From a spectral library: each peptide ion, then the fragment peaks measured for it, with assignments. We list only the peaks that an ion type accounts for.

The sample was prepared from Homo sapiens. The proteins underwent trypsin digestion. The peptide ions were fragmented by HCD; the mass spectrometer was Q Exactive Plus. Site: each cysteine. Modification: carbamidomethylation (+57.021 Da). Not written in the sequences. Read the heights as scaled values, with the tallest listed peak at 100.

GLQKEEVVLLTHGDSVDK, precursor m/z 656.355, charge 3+
(129.103, 100) (y1-H2O), (858.402, 64) (y8), (143.118, 61) (a2),
(620.289, 55) (y6), (147.113, 51) (y1), (757.346, 42) (y7),
(262.140, 41) (y2), (130.087, 37) (y1-NH3), (784.421, 35) (b7),
(883.490, 35) (b8), (379.177, 33) (y7(2+)), (971.480, 30) (y9),
(171.113, 29) (b2), (448.242, 23) (y4), (429.707, 23) (y8(2+)),
(1084.567, 22) (y10), (996.576, 17) (b9), (215.139, 16) (int(LT)),
(685.354, 15) (b6), (486.249, 14) (y9(2+)), (299.172, 13) (b3),
(201.123, 13) (int(EV-CO)), (259.093, 12) (int(EE)), (239.115, 11) (int(TH)),
(358.161, 11) (int(EEV)), (229.118, 10) (int(EV)), (556.310, 10) (b5),
(1183.637, 9) (y11), (834.945, 9) (y15(2+)), (244.130, 9) (y2-H2O),
(563.265, 9) (y5), (770.900, 8) (y14(2+)), (187.144, 8) (int(LT-CO)),
(197.128, 7) (int(LT-H2O)), (844.458, 7) (b16-H2O(2+)), (457.227, 6) (int(EEVV)),
(310.115, 6) (int(HGD)), (542.787, 6) (y10(2+)), (257.161, 6) (int(QK)),
(185.165, 6) (int(VL-CO)), (242.152, 6) (int(LQ)), (340.149, 6) (int(EEV-H2O)),
(213.159, 6) (int(VL)), (650.682, 6) (parent-NH3(3+)), (761.893, 5) (y14-H2O(2+)),
(195.087, 5) (int(HG)), (592.327, 5) (y11(2+)), (427.269, 5) (b4),
(538.300, 5) (b5-H2O)
Confidence in the match: 0.99